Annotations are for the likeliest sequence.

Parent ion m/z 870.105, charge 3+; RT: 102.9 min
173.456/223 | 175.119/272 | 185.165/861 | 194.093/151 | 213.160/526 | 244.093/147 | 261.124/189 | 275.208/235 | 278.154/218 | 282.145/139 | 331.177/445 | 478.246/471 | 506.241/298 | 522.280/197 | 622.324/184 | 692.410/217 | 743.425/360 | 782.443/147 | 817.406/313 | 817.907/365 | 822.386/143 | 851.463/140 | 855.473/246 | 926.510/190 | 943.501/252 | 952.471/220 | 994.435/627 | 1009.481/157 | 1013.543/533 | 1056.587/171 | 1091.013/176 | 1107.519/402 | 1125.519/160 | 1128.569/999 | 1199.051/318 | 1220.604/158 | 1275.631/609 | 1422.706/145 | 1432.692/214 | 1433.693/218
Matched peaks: 278.154 = y2; 522.280 = y4; 822.386 = y7; 994.435 = y9; 1107.519 = y10; 1220.604 = y11; 782.443 = b8; 1275.631 = b13; 261.124 = y2-NH3; 851.463 = b9-H2O; 1128.569 = b12-H2O; 244.093 = internal-GGE
Best match: GTIKPDVASYGGELLLGDNGEMIMK, probability 90%
Mods: none
Calculated monoisotopic mass: 2607.2924 Da
Bond coverage: 8 of 24
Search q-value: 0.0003
Protein match: Peptidase S8/S53 domain-containing protein (HMPREF0397_1075, D5RCZ0)
Measured neutral mass: 2607.293 Da

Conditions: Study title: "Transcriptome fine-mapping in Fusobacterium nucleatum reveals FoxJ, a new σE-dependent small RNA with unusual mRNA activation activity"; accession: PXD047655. Sampled organism(s): Fusobacterium nucleatum subsp. nucleatum ATCC 23726. The sample: strain: ATCC 23726; material: cells; genome: NZ_CP028109.1. The protease used was trypsin. Measured on Orbitrap Fusion (HCD).